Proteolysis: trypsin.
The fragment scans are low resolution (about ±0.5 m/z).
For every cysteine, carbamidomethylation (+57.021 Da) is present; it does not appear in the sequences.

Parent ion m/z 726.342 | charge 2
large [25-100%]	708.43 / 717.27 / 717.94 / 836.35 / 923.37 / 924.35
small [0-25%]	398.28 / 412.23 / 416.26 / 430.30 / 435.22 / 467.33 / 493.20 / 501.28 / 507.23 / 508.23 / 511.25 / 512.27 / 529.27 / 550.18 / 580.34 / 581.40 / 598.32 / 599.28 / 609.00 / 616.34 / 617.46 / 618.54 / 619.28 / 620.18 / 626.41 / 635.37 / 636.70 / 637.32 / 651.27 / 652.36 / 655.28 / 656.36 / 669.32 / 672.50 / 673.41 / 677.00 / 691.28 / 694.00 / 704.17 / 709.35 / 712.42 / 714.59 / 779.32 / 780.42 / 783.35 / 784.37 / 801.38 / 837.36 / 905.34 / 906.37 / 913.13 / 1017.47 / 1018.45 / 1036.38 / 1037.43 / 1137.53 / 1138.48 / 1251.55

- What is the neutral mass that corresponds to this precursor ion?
  Take the m/z, subtract 1.00728, multiply what remains by 2, and you get 1450.669 Da.

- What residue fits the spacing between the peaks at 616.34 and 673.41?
  The residue matching the gap of 57.07 is glycine (G), residue mass 57.02.

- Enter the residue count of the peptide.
  Peptide length = 14 residues.

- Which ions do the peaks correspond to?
  y3	435.22
y4	550.18
y5	651.27
y7	779.32
y8	836.35
y9	923.37
y10	1036.38
y11	1137.53
y12	1251.55
y12++	626.41
b4	416.26
b5	529.27
b6	616.34
b7	673.41
b9	801.38
b11	1017.47
y9-H2O	905.34
y12-H2O++	617.46
b4-H2O	398.28
b5-H2O	511.25
b6-H2O	598.32
b7-H2O	655.28
b8-H2O	712.42
b9-H2O	783.35
b9-NH3	784.37
a5	501.28
parent-H2O++	717.27
y5 13C	652.36
y7 13C	780.42
y8 13C	837.36
y9 13C	924.35
y10 13C	1037.43
y11 13C	1138.48

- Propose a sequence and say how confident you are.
    VTNTLSGGATDCQK (99%)